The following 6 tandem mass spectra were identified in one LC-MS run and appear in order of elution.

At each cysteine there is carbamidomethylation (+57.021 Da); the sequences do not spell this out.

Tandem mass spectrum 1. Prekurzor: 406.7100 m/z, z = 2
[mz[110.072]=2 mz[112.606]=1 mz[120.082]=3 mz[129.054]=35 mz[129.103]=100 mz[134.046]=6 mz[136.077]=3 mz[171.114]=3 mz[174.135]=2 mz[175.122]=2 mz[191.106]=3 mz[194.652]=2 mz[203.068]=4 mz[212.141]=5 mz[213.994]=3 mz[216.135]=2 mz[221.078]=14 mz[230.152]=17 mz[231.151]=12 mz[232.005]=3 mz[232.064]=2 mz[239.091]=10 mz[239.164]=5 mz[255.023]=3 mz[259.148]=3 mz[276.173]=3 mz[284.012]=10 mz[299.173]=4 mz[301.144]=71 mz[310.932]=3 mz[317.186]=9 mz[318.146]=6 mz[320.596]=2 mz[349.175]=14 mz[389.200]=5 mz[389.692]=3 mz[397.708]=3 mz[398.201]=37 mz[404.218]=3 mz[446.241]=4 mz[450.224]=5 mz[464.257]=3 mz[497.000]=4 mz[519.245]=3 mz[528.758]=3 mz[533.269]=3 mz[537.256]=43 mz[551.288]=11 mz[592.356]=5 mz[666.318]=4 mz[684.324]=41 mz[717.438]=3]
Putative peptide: KFSTKSD (90%)
Explained peaks:
120.082: imm(F)
134.046: y1
203.068: y2-H2O
221.078: y2
259.148: b2-NH3
276.173: b2
299.173: int(STK-H2O)
317.186: int(STK)
349.175: y3
397.708: p-H2O^2+
398.201: p-NH3^2+
404.218: int(STKS)
446.241: b4-H2O
450.224: y4
464.257: b4
519.245: y5-H2O
537.256: y5
592.356: b5
666.318: y6-H2O
684.324: y6

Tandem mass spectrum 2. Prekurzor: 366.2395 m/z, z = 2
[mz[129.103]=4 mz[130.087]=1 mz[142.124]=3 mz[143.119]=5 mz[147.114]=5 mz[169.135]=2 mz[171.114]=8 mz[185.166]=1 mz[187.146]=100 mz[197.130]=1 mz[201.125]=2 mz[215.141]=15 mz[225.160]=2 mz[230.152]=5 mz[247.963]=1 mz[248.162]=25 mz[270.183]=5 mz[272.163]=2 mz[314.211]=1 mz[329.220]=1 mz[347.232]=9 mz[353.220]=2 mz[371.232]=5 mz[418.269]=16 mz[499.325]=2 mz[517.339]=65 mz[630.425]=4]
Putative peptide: TIVAVTK (99%)
Explained peaks:
129.103: y1-H2O
130.087: y1-NH3
143.119: int(VA-CO)
147.114: y1
171.114: int(VA)
187.146: a2
197.130: b2-H2O
201.125: y4-NH3^2+
215.141: b2
230.152: y2-H2O
248.162: y2
270.183: int(VAV)
272.163: int(AVT)
314.211: b3
329.220: y3-H2O
347.232: y3
371.232: int(VAVT)
418.269: y4
499.325: y5-H2O
517.339: y5
630.425: y6

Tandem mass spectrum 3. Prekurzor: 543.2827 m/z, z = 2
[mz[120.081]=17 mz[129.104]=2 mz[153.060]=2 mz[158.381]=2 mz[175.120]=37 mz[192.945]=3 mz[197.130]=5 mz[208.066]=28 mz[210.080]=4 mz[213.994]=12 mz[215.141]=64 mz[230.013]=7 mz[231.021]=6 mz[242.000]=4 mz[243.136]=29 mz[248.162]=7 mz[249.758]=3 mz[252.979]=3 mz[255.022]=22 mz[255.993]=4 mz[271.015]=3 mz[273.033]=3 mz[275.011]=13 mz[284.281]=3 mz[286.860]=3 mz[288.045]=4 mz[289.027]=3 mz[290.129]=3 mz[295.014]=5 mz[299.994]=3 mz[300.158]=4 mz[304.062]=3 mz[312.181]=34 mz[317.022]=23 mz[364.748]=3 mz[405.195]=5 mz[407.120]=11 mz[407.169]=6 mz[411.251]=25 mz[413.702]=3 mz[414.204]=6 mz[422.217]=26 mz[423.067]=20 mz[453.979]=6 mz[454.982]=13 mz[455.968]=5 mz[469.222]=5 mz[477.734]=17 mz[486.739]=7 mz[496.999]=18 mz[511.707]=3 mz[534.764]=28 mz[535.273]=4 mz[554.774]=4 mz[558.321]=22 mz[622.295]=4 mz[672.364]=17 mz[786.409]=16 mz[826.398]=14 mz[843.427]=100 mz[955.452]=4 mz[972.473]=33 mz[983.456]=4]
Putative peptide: LEGNNFVHR (99%)
Explained peaks:
120.081: imm(F)
175.120: y1
215.141: a2
243.136: b2
300.158: b3
312.181: y2
411.251: y3
413.702: y7-NH3^2+
414.204: b4
422.217: y7^2+
477.734: y8-H2O^2+
486.739: y8^2+
534.764: p-NH3^2+
558.321: y4
672.364: y5
786.409: y6
826.398: y7-NH3
843.427: y7
955.452: y8-NH3
972.473: y8

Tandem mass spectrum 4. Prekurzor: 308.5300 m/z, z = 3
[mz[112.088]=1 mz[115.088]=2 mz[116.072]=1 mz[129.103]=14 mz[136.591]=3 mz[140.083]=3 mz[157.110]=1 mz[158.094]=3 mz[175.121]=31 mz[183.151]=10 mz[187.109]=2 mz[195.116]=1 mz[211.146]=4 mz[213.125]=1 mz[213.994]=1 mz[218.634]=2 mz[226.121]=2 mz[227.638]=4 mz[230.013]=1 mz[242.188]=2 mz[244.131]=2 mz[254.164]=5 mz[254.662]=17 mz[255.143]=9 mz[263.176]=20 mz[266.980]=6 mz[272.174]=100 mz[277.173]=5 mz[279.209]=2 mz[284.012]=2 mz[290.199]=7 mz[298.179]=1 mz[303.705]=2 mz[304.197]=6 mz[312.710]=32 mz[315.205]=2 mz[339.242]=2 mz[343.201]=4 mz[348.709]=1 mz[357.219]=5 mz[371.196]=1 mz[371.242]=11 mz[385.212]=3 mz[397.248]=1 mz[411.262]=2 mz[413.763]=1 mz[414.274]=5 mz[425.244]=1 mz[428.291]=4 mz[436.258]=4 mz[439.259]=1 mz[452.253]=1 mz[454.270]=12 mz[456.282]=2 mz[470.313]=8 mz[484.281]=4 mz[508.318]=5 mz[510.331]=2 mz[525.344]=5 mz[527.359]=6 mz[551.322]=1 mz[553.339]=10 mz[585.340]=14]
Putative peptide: PLKDVVPR (99%)
Explained peaks:
112.088: imm(R-NH3)
136.591: y2^2+
157.110: y1-H2O
158.094: y1-NH3
175.121: y1
183.151: a2
211.146: b2
218.634: b4-H2O^2+
227.638: b4^2+
242.188: int(LK)
244.131: int(KD)
254.164: y2-H2O
272.174: y2
277.173: b5^2+
339.242: b3
343.201: int(KDV)
348.709: y6-NH3^2+
357.219: y6^2+
371.242: y3
413.763: y7^2+
436.258: b4-H2O
454.270: b4
456.282: int(LKDV)
470.313: y4
525.344: a5
553.339: b5
585.340: y5

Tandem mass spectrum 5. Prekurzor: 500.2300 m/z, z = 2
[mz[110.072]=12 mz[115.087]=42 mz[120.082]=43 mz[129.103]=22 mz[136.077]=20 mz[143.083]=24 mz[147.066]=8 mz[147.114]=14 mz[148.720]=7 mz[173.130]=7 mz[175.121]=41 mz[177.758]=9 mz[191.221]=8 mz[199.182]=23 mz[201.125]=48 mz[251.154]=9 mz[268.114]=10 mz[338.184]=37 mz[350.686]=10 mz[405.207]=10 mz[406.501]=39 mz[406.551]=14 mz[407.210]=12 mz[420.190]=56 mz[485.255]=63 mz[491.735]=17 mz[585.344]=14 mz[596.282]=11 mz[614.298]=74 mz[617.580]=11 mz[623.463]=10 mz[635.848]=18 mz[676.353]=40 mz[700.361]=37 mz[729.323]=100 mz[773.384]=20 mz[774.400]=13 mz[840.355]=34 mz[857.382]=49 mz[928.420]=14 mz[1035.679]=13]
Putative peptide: AAQDEFYR (90%)
Explained peaks:
115.087: a2
120.082: imm(F)
136.077: imm(Y)
143.083: b2
175.121: y1
338.184: y2
420.190: y6-H2O^2+
485.255: y3
596.282: y4-H2O
614.298: y4
729.323: y5
840.355: y6-NH3
857.382: y6
928.420: y7

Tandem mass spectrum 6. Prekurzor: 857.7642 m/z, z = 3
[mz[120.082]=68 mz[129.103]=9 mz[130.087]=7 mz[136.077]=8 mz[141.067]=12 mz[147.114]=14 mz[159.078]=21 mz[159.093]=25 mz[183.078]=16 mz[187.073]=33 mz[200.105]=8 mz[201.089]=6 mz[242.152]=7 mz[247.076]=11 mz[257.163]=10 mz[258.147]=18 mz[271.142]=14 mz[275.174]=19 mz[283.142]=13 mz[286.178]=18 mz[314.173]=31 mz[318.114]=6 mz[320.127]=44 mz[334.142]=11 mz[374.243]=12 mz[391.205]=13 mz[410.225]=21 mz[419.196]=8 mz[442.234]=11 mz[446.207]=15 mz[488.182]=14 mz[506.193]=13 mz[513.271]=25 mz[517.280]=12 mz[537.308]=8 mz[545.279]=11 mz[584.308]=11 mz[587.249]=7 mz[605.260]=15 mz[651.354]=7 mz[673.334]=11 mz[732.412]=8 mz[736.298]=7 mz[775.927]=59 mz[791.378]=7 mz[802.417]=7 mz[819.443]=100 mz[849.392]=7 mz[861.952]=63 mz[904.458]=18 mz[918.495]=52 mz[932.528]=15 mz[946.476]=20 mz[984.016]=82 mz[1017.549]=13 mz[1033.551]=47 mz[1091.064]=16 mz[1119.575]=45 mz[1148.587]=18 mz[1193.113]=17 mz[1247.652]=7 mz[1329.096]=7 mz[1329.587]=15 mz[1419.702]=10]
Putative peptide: GEFGDVMLGDYRGNKVAVKCIKN(deam) (85%) or GEFGDVMLGDYRGN(deam)KVAVKCIKN (5%)
These differ only in where the modification sits.
Explained peaks, assuming the first:
120.082: imm(F)
136.077: imm(Y)
159.078: a2
187.073: b2
320.127: int(FGD)
334.142: b3
419.196: int(FGDV)
488.182: b5-H2O
506.193: b5
587.249: b6-H2O
605.260: b6
736.298: b7
775.927: y13^2+
849.392: b8
861.952: y15^2+
918.495: y16^2+
932.528: y8
984.016: y17^2+
1033.551: y18^2+
1091.064: y19^2+
1119.575: y20^2+
1193.113: y21^2+

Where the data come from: The sample was obtained from Homo sapiens. Tandem mass spectra were obtained by HCD.